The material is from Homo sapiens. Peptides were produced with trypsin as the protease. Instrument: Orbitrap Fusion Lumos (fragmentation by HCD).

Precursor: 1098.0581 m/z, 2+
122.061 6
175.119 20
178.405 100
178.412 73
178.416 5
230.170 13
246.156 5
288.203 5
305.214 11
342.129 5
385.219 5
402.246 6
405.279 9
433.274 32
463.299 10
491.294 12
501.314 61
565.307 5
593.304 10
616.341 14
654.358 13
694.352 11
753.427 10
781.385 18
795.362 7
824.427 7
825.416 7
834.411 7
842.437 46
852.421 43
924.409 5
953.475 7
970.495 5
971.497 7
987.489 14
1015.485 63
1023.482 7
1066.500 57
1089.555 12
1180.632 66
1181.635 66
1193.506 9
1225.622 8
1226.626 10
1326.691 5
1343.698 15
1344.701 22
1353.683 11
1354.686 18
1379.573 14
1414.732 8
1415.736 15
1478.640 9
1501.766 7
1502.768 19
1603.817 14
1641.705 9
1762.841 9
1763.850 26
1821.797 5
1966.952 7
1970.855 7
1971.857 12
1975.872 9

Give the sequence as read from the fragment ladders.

At charge 2+, a precursor m/z of 1098.0581 gives a neutral mass of 2194.102 Da.

y ladder, starting at 19.018 for water plus a proton, read from the C-terminus:
y1 175.119: +156.101 = R
y2 288.203: +113.084 = L/I
y3 402.246: +114.043 = N
y4 501.314: +99.068 = V
y5 616.341: +115.027 = D
y7 842.437: +226.096 = a mass that would fit E + P
y8 970.495: +128.058 = Q
y10 1180.632: +210.137 = a mass that would fit L/I + P
y11 1343.698: +163.066 = Y
y12 1414.732: +71.034 = A
y13 1501.766: +87.034 = S
y15 1762.841: +261.075 = a mass that would fit C(+57.02) + T, or M(+15.99) + N
Whole peptide (MH+) minus the last y ion: 432.27 = Q with the terminal +304.21

The b ions, taken from the N-terminus, build up from a proton (1.007):
b1 433.274: +432.267 = Q with the terminal +304.21
b2 593.304: +160.030 = C(+57.02)
b3 694.352: +101.048 = T
b4 781.385: +87.033 = S
b5 852.421: +71.036 = A
b6 1015.485: +163.064 = Y
b8 1225.622: +210.137 = a mass that would fit L/I + P
b9 1353.683: +128.061 = Q

Sequence with mass gaps: [+304.2071]-QC[+57.0215]TSAY{210.137}Q{226.096}DVNLR. L is written for L/I.

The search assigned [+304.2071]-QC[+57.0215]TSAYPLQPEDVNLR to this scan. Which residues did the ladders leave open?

PL weighs 210.137, for the gap of 210.137.
PE weighs 226.095, for the gap of 226.096.
Total: 2194.101 Da calculated, 2194.102 Da from the precursor.

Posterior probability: 99%
Identified fragments: 175.119 y_1; 288.203 y_2; 402.246 y_3; 501.314 y_4; 616.341 y_5; 842.437 y_7; 970.495 y_8; 1180.632 y_10; 1343.698 y_11; 1414.732 y_12; 1501.766 y_13; 1762.841 y_15; 433.274 b_1; 593.304 b_2; 694.352 b_3; 781.385 b_4; 852.421 b_5; 1015.485 b_6; 1225.622 b_8; 1353.683 b_9; 385.219 y_3-NH3; 824.427 y_7-H2O; 825.416 y_7-NH3; 953.475 y_8-NH3; 834.411 b_5-H2O; 405.279 a_1; 565.307 a_2; 987.489 a_6; 342.129 int. PED; 305.214 intact tag; 1181.635 y_10 isotope; 1226.626 b_8 isotope; 1344.701 y_11 isotope; 1354.686 b_9 isotope